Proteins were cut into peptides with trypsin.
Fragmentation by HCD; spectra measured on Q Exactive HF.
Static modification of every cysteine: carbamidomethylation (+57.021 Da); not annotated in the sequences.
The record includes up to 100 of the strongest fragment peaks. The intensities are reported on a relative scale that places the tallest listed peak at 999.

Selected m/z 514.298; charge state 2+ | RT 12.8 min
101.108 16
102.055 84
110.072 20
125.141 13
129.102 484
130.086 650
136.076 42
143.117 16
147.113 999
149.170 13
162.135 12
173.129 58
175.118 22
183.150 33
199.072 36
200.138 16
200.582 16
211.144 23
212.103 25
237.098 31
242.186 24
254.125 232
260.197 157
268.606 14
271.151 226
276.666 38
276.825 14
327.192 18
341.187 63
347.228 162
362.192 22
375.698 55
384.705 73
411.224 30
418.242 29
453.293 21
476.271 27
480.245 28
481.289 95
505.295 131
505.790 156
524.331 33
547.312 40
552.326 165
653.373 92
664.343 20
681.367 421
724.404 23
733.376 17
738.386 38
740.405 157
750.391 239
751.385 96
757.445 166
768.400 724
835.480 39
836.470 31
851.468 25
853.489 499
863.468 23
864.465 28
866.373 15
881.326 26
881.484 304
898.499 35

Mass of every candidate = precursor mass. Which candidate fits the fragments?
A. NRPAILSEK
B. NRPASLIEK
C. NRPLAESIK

The peptide is NRPLAESIK (C). b and y ions that find a matching peak: 7 for A, 4 for B and 15 for C.

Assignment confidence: high, 99%
Ions assigned:
immonium K	101.108
immonium E	102.055
y1-H2O	129.102
y1-NH3	130.086
y1	147.113
PL-CO internal	183.150
PL internal	211.144
y2-H2O	242.186
b2-NH3	254.125
y2	260.197
b2	271.151
b5++	276.666
b6++	341.187
y3	347.228
b7-H2O++	375.698
b7++	384.705
PLAE internal	411.224
a4	453.293
y4	476.271
b4	481.289
precursor-H2O++	505.295
precursor-NH3++	505.790
a5	524.331
y5	547.312
b5	552.326
a6	653.373
b6-NH3	664.343
b6	681.367
a7	740.405
b7-H2O	750.391
y7	757.445
b7	768.400
a8	853.489
b8-H2O	863.468
b8-NH3	864.465
b8	881.484